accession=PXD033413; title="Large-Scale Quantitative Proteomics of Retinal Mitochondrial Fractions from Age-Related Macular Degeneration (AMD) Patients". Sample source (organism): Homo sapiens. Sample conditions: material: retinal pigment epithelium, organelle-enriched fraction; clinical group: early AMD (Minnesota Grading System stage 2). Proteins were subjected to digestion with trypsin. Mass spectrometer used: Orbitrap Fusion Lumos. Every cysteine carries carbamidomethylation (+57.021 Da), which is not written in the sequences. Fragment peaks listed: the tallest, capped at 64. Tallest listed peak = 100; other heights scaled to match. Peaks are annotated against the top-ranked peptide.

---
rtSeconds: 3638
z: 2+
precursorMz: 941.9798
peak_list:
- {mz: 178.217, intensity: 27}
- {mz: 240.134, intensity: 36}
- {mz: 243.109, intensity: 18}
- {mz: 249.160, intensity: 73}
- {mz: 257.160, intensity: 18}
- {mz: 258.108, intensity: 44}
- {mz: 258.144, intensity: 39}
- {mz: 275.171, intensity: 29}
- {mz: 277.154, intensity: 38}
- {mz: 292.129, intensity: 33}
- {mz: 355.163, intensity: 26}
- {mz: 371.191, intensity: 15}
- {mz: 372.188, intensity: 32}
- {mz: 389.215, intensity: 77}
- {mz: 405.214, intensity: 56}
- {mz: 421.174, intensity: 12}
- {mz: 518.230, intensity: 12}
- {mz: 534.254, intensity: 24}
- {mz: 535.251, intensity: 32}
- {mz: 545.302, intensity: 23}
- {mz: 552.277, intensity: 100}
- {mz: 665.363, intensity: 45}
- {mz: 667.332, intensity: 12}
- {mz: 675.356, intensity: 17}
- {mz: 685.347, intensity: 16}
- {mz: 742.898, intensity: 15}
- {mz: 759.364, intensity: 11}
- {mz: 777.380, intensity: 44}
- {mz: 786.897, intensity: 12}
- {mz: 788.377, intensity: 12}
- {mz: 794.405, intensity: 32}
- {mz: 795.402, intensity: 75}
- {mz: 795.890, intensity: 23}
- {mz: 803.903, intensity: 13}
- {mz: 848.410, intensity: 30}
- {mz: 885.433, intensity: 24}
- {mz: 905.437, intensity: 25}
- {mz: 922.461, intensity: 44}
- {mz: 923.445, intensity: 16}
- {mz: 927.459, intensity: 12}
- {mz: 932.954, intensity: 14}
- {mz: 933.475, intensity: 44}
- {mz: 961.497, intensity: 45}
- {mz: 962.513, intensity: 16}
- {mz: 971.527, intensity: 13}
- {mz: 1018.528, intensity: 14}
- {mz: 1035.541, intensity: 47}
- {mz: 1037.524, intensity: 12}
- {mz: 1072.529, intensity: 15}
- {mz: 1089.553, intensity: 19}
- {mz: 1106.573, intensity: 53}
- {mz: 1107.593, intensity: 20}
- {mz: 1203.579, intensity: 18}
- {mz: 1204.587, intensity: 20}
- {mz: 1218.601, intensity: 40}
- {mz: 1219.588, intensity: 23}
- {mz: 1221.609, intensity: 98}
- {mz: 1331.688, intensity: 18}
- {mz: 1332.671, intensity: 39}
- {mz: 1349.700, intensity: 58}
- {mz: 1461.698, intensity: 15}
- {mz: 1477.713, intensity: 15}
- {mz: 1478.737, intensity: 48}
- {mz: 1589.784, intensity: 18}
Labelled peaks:
m/z 275.17: y2 +QK
m/z 389.22: y3 +N
m/z 552.28: y4 +Y
m/z 665.36: y5 +I
m/z 794.41: y6 +E
m/z 922.46: y7 +Q
m/z 1035.54: y8 +L
m/z 1106.57: y9 +A
m/z 1221.61: y10 +D
m/z 1349.70: y11 +K
m/z 675.36: y11²⁺
m/z 1478.74: y12 +E
m/z 803.90: y13²⁺ +Q
m/z 885.43: y14²⁺ +Y
m/z 277.15: b2 +LY
m/z 405.21: b3 +Q
m/z 534.25: b4 +E
m/z 777.38: b6 +KD
m/z 848.41: b7 +A
m/z 961.50: b8 +L
m/z 1089.55: b9 +Q
m/z 1218.60: b10 +E
m/z 1331.69: b11 +I
m/z 257.16: y2-H2O
m/z 258.14: y2-NH3
m/z 372.19: y3-NH3
m/z 535.25: y4-NH3
m/z 905.44: y7-NH3
m/z 1018.53: y8-NH3
m/z 1203.58: y10-H2O
m/z 1204.59: y10-NH3
m/z 1332.67: y11-NH3
m/z 1461.70: y12-NH3
m/z 1589.78: y13-NH3
m/z 795.40: y13-NH3²⁺
m/z 759.36: b6-H2O
m/z 1072.53: b9-NH3
m/z 1477.71: b12-NH3
m/z 795.89: b13-H2O²⁺
m/z 249.16: a2
m/z 933.48: parent-NH3²⁺
m/z 243.11: NQ internal
m/z 258.11: QE internal
m/z 292.13: YQ internal
m/z 371.19: LQE internal
m/z 421.17: YQE internal
Ranked matches:
1) LYQEKDALQEIYNQK, almost certain
Chemical formula: C84H131N21O28
Precursor mass error: -1.2 ppm
Share of listed intensity explained: 84%
Bonds covered: 13 of 14
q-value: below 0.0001
Measured neutral mass: 1881.945 Da